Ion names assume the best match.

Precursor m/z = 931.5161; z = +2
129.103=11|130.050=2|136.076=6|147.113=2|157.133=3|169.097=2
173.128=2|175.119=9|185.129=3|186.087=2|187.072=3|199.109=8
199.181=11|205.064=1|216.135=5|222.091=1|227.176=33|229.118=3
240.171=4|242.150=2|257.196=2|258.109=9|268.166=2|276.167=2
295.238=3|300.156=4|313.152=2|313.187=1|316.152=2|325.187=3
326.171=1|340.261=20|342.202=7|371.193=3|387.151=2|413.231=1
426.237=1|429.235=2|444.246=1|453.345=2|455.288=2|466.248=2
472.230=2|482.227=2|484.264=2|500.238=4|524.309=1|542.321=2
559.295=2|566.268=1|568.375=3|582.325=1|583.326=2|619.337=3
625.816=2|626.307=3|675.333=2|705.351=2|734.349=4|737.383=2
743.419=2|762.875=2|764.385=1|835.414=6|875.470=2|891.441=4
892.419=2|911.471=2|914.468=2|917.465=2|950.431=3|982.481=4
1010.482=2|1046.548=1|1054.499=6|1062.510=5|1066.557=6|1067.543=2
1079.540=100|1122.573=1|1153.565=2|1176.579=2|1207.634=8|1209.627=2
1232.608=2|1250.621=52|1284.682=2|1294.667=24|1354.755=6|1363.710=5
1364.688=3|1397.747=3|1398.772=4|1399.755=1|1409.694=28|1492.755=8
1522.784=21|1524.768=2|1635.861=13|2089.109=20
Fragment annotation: y1 175.119; y5 619.337; y7 835.414; y8 982.481; y9 1079.540; y10 1207.634; y11 1294.667; y12 1409.694; y12++ 705.351; y13 1522.784; y14 1635.861; b2 227.176; b3 340.261; b4 453.345; b5 568.375; y9-NH3 1062.510; a2 199.181; SK internal 216.135; ID internal 229.118; SKP internal 313.187; IDS internal 316.152; IID internal 342.202; IIDS internal 429.235; IDSK internal 444.246; LIID internal 455.288; PFSETL internal 675.333
Proposed peptide: ILIIDSKPFSETLTER (prob. 0.99)
Chemical formula: C84H140N20O27 | Monoisotopic mass: 1861.0197 Da | Bonds covered: 10 of 15 | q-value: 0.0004 | Source protein: DEAD/DEAH box helicase family protein (HWQ14_10605, A0A7H8UE78) | Taxon: Enterobacter cloacae | Precursor neutral mass: 1861.018 Da

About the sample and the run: Sample from Enterobacter cloacae. Recorded for this sample: strain: ATCC 23355; material: cell lysate; extract: streptavidin enrichment of click-labelled proteins. The peptides result from digestion with trypsin. Instrument of acquisition: Q Exactive Plus. Processing: isotope clusters collapsed and converted to charge 1; other peaks left as measured.